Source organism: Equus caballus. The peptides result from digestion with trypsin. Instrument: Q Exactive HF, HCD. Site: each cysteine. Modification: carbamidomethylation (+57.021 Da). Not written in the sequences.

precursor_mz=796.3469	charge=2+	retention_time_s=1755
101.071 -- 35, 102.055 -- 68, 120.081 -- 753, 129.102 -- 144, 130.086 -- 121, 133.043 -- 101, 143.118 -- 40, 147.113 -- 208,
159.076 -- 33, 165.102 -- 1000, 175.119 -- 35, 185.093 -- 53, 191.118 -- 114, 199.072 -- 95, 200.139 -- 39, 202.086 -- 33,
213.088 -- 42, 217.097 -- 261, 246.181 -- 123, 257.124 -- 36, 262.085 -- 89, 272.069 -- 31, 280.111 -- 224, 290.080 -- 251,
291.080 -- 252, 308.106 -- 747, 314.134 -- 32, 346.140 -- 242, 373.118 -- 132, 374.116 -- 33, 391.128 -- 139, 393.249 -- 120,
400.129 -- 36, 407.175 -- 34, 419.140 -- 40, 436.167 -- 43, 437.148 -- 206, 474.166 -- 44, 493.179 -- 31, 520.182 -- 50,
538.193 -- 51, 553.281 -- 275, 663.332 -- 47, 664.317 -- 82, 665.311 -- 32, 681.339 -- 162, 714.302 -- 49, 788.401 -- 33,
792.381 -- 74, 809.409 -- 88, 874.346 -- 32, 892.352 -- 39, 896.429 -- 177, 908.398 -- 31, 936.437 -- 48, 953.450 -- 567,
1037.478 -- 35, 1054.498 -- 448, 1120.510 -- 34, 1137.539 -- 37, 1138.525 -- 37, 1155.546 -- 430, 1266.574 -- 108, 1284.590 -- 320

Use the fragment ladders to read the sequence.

The 2+ precursor ion, m/z 796.3469, has neutral mass 1590.679 Da.

Stepping through the y ions from the C-terminus, beginning from water plus a proton (19.018):
y1 147.113: +128.095 = K
y2 246.181: +99.068 = V
y3 393.249: +147.068 = F
y4 553.281: +160.032 = C(+57.02)
y5 681.339: +128.058 = Q
y7 896.429: +215.090 = a mass that would fit N + T, or Q + S
y8 953.450: +57.021 = G
y9 1054.498: +101.048 = T
y10 1155.546: +101.048 = T
y11 1284.590: +129.044 = E
Last y ion to MH+: 307.10 = a mass that would fit C(+57.02) + F

b ladder from the N-terminus, baseline proton = 1.007:
b2 308.106: +307.099 = a mass that would fit C(+57.02) + F
b3 437.148: +129.042 = E
b4 538.193: +101.045 = T

Putting the steps together: <307.099>ETTG<215.090>QCFVK. This is not a full sequence.

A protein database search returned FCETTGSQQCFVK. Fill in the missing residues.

307.099: FC[Carbamidomethyl], 307.099 by calculation
215.090: SQ, 215.091 by calculation
The whole peptide comes to 1590.681 Da, against 1590.679 measured.

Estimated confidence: almost certain
Assignments: 147.113: y1 +K | 246.181: y2 +V | 393.249: y3 +F | 553.281: y4 +C | 681.339: y5 +Q | 896.429: y7 +SQ | 953.450: y8 +G | 1054.498: y9 +T | 1155.546: y10 +T | 1284.590: y11 +E | 308.106: b2 +FC | 437.148: b3 +E | 538.193: b4 +T | 129.102: y1-H2O | 130.086: y1-NH3 | 664.317: y5-NH3 | 1037.478: y9-NH3 | 1137.539: y10-H2O | 1138.525: y10-NH3 | 1266.574: y11-H2O | 714.302: y12-NH3++ | 419.140: b3-H2O | 520.182: b4-H2O | 280.111: a2 | 159.076: TG internal | 257.124: QQ internal | 262.085: CE-CO internal | 272.069: CE-H2O internal | 290.080: CE internal | 373.118: CET-H2O internal | 391.128: CET internal | 407.175: CFV internal | 436.167: QCF internal | 101.071: imm Q | 102.055: imm E | 120.081: imm F | 133.043: imm C(cam)